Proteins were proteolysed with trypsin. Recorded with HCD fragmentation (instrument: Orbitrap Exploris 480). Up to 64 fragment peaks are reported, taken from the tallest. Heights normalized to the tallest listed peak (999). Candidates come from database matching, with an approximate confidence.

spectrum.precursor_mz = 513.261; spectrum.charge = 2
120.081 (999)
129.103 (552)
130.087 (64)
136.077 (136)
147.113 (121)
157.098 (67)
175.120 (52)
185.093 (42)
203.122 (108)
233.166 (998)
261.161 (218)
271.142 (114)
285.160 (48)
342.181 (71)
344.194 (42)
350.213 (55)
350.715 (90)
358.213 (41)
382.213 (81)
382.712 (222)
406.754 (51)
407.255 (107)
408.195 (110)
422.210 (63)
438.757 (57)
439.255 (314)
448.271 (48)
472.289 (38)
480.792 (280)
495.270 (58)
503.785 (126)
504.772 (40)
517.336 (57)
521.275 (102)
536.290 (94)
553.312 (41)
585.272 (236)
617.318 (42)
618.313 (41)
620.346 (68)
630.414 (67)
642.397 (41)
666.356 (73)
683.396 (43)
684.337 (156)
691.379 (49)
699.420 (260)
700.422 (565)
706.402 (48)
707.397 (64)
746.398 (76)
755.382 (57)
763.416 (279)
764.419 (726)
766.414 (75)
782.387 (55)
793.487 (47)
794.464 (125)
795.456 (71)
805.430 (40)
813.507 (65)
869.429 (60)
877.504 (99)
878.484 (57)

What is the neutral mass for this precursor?
1024.507 Da, from (m/z − 1.00728) × 2.

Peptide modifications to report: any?
Yes, namely oxidation on M8.

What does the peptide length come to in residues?
It has 10 residues.

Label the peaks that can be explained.
ion	m/z
y1 +K	147.113
y4 +GM(+15.99)A	422.210
y5 +Y	585.272
y6 +V	684.337
y7 +A	755.382
y8 +N	869.429
b2 +GV	157.098
b3 +N	271.142
b4 +A	342.181
y1-NH3	130.087
y4-CH4SO	358.213
y5-CH4SO	521.275
y6-CH4SO	620.346
y7-CH4SO	691.379
y8-CH4SO	805.430
a2	129.103
imm Y	136.077

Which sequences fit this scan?
GVNAVYGM(+15.99)AK, 99%

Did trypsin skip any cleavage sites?
Zero.

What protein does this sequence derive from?
Peptidase M20 (DEACI_2438, A0A8S0X5M1), residues 202 to 211.